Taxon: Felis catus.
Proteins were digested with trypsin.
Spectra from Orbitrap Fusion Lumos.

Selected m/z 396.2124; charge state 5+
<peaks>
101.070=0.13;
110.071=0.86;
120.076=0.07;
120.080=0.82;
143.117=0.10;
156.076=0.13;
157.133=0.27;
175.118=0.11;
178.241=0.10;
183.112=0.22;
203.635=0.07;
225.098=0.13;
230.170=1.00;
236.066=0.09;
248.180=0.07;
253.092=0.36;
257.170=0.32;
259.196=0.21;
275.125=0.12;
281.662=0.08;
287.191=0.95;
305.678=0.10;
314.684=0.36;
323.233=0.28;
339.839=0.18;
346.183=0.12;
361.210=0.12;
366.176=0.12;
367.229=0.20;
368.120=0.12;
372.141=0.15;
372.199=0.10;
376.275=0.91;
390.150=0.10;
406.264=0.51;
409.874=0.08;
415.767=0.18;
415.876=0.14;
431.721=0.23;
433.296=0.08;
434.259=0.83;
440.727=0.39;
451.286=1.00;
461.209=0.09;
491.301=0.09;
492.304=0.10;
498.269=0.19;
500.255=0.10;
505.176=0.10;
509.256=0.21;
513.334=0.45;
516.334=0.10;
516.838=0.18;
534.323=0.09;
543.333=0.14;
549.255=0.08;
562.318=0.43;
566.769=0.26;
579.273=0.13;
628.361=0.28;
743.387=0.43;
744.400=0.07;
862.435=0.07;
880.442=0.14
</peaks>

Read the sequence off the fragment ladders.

Precursor m/z 396.2124, charge 5+, neutral mass 1976.026 Da.

y ladder from the C-terminus, baseline water + proton = 19.018:
y1 376.275: +357.257 = K(+229.16)
y2 513.334: +137.059 = H
y3 628.361: +115.027 = D
y4 743.387: +115.026 = possibly D
y5 880.442: +137.055 = H
Intact peptide (MH+) less the final y ion: 1096.59 = an unresolved gap

Reading the b ions from the N-terminus, with a proton (1.007) as the start:
b1 287.191: +286.184 = G with the terminal +229.16
b2 434.259: +147.068 = F
b3 562.318: +128.059 = Q

Between the cleavages of b 562.318 and y 880.442, by the precursor mass: 535.28 = an unresolved gap

Combined: [TMT6plex]-GFQ[535.28 Da]H[115.026 Da]DHK[TMT6plex]. These steps give only the mass of each gap.

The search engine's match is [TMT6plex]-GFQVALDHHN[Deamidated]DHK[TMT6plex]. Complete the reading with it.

- VALDH: calculated 535.275, observed 535.28
- N[Deamidated]: calculated 115.027, observed 115.026
Peptide mass: 1976.027 Da (calculated).

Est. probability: 99%
Ion assignments: 376.275 y1, 513.334 y2, 257.170 y2++, 628.361 y3, 314.684 y3++, 743.387 y4, 372.199 y4++, 880.442 y5, 440.727 y5++, 509.256 y6++, 339.839 y6+++, 566.769 y7++, 415.876 y8+++, 287.191 b1, 434.259 b2, 562.318 b3, 305.678 y3-H2O++, 862.435 y5-H2O, 431.721 y5-H2O++, 500.255 y6-H2O++, 259.196 a1, 406.264 a2, 534.323 a3, 225.098 internal DH-CO, 253.092 internal DH, 275.125 internal HH, 366.176 internal LDH, 368.120 internal HN[Deamidated]D, 390.150 internal DHH, 505.176 internal DHHN[Deamidated], 101.070 immonium Q, 110.071 immonium H, 120.080 immonium F, 230.170 intact tag